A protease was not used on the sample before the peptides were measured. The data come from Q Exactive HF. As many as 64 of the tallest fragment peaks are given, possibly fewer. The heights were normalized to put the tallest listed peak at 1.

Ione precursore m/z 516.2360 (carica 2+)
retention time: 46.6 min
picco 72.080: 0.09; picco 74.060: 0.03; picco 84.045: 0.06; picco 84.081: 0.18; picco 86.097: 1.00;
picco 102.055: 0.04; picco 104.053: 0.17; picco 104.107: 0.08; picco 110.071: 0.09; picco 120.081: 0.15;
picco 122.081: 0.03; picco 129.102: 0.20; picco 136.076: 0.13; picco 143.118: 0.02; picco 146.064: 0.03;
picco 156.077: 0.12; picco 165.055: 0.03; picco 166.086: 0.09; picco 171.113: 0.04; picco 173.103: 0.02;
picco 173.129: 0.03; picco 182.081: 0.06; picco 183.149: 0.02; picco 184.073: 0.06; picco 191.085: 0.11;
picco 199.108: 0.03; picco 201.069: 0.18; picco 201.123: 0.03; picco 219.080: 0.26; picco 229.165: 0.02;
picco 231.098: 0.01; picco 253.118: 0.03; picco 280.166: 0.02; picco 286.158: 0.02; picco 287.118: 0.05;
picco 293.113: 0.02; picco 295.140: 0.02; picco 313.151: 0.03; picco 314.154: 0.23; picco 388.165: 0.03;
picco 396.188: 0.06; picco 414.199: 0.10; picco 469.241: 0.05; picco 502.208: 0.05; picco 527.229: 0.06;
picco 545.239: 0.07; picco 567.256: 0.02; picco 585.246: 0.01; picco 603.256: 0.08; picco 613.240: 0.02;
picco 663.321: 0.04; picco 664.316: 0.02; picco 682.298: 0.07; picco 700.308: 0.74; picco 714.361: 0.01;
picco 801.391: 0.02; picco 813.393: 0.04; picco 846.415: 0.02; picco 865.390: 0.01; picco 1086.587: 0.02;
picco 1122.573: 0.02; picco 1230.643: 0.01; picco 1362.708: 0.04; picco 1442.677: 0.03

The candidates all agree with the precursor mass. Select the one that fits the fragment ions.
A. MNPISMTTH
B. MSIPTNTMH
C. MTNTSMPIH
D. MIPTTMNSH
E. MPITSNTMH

B: MSIPTNTMH.

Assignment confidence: 0.99
Ions assigned: 74.060 -> T immonium, 86.097 -> L/I immonium, 104.053 -> M immonium, 110.071 -> H immonium, 156.077 -> y1, 171.113 -> internal PT-CO, 173.129 -> internal SI-CO, 191.085 -> a2, 199.108 -> internal PT, 201.069 -> b2-H2O, 201.123 -> internal SI, 219.080 -> b2, 287.118 -> y2, 295.140 -> internal PTN-H2O, 313.151 -> internal PTN, 314.154 -> b3-H2O, 388.165 -> y3, 414.199 -> internal PTNT, 502.208 -> y4, 545.239 -> internal PTNTM, 585.246 -> y5-H2O, 603.256 -> y5, 682.298 -> y6-H2O, 700.308 -> y6, 813.393 -> y7